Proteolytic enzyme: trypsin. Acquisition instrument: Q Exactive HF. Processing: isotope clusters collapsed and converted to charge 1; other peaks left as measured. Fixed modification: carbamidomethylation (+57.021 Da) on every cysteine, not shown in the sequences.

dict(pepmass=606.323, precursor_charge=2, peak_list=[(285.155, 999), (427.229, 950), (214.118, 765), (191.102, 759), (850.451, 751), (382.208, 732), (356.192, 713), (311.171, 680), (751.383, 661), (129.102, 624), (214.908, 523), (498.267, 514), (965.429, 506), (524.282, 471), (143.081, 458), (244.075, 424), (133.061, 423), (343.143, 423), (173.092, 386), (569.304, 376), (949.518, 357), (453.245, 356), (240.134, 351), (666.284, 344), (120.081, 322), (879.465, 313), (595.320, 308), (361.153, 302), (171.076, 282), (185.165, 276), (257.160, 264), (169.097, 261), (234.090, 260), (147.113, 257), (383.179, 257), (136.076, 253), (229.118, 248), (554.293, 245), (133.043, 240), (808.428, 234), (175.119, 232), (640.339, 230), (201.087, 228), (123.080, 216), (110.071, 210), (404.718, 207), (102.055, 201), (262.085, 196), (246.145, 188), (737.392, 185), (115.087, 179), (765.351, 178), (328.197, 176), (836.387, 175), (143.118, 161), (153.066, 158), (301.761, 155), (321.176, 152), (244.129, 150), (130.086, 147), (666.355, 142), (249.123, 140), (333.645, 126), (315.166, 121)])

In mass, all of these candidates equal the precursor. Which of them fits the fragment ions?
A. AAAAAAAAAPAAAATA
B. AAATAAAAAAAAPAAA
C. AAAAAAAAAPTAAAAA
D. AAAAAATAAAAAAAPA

A - AAAAAAAAAPAAAATA. A count of matched b and y ions gives 12 for A, 3 for B, 9 for C and 5 for D.

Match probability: 0.99
Explained peaks: {"a2": 115.09, "b2": 143.08, "y2-H2O": 173.09, "y2": 191.10, "b3": 214.12, "int AAP": 240.13, "y3-H2O": 244.13, "a4": 257.16, "b4": 285.16, "int AAAP": 311.17, "y4-H2O": 315.17, "a5": 328.20, "b5": 356.19, "int PAAAA": 382.21, "b6": 427.23, "b7": 498.27, "y7-H2O": 554.29, "b8": 569.30, "b9": 640.34, "b10": 737.39, "b11": 808.43, "b12": 879.47}